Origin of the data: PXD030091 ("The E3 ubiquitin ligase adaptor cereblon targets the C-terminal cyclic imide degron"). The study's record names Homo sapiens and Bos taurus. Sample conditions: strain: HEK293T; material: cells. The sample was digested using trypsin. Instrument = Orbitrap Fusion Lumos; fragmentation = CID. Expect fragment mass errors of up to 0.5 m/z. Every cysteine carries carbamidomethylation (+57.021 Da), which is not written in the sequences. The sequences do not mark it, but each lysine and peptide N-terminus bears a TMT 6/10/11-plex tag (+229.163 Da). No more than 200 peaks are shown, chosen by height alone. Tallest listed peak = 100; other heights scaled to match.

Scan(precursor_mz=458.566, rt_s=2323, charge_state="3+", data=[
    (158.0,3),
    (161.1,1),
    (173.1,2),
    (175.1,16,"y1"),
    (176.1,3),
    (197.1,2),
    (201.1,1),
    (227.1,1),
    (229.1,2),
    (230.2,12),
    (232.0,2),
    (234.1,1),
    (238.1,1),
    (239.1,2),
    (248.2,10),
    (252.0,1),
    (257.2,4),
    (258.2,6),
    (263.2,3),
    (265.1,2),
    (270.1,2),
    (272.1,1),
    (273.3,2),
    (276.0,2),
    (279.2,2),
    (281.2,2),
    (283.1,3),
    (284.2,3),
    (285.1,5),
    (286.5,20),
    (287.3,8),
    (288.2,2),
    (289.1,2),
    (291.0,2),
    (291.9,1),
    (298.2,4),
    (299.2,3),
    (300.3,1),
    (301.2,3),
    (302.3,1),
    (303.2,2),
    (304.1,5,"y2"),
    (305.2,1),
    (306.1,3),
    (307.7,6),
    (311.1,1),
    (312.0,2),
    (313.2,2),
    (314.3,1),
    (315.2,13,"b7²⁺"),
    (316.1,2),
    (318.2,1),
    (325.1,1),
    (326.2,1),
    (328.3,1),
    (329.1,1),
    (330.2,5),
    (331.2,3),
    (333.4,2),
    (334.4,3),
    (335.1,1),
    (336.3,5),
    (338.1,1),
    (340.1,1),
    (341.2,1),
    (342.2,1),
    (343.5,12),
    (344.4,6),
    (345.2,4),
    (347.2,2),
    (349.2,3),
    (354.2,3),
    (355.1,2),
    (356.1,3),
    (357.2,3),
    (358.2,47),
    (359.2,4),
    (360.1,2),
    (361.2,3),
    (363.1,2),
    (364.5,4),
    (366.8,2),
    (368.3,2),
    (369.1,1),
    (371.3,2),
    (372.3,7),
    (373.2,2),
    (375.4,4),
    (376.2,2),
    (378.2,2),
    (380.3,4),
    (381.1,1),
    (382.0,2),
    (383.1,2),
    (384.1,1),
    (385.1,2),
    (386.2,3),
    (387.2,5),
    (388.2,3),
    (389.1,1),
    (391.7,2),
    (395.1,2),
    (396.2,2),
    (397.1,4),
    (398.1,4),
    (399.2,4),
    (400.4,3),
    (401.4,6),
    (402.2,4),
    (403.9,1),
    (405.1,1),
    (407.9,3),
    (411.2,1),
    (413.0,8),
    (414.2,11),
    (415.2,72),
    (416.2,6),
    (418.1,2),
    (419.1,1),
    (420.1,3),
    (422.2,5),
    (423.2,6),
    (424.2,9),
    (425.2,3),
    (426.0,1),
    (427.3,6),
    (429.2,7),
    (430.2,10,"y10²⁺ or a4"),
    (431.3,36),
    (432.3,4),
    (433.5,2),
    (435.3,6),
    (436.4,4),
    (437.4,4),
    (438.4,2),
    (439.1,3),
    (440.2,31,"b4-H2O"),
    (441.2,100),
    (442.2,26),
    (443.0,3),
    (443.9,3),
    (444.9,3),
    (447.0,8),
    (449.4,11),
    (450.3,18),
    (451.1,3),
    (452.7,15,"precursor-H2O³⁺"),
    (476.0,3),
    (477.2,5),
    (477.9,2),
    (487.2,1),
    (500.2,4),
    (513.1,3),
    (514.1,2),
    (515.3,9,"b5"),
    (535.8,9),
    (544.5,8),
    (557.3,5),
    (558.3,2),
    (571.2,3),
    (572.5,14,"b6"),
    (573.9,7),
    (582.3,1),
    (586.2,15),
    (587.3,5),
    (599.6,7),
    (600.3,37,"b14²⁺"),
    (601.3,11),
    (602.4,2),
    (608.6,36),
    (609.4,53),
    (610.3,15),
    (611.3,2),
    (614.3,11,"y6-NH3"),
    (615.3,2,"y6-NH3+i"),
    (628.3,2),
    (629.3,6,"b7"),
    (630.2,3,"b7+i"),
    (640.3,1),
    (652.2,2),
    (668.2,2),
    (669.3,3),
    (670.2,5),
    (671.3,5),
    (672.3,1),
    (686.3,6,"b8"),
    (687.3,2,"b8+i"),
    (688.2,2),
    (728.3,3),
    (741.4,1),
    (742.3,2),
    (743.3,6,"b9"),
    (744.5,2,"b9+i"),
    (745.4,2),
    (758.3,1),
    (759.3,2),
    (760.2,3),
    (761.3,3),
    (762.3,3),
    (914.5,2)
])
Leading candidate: GGGGGGGGGGGGRER - 99%
Modifications: only the fixed ones
Share of listed intensity explained: 16%
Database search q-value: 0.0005
Taxon: Homo sapiens
Order not shown by the fragments: G1-G5, G10-R13